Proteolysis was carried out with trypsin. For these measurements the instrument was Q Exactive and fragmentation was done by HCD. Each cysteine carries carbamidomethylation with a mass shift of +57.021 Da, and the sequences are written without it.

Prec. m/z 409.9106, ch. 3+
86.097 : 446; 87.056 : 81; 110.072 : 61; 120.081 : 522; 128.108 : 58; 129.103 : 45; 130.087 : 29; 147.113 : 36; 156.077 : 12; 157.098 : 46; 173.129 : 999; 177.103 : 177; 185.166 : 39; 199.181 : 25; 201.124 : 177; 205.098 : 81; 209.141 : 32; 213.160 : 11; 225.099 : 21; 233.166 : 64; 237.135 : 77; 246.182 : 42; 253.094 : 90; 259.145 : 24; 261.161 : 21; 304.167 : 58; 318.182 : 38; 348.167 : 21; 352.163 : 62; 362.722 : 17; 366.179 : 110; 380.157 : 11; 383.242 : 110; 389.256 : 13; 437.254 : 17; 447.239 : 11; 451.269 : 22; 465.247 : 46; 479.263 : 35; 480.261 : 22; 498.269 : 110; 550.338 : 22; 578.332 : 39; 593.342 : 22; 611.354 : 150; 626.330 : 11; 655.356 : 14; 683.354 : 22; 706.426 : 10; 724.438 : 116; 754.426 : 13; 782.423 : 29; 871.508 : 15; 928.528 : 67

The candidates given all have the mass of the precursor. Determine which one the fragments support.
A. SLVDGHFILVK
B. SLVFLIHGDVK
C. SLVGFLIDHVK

C. Totals of matched b and y ions: 4 for A, 4 for B and 10 for C.

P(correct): 0.99
Peak identities: 86.097: imm(L/I) | 110.072: imm(H) | 120.081: imm(F) | 129.103: y1-H2O+ | 130.087: y1-NH3+ | 147.113: y1+ | 157.098: internal VG | 173.129: a2+ | 177.103: internal GF-CO | 185.166: internal LV-CO | 201.124: b2+ | 205.098: internal GF | 209.141: internal HV-CO | 213.160: internal LV | 225.099: internal DH-CO | 233.166: internal FL-CO | 237.135: internal HV | 246.182: y2+ | 253.094: internal DH | 261.161: internal FL | 304.167: internal VGF | 318.182: internal GFL | 352.163: internal DHV | 362.722: y6++ | 366.179: internal IDH | 383.242: y3+ | 465.247: internal IDHV | 479.263: internal LIDH | 480.261: y4-H2O+ | 498.269: y4+ | 593.342: y5-H2O+ | 611.354: y5+ | 706.426: y6-H2O+ | 724.438: y6+ | 871.508: y7+ | 928.528: y8+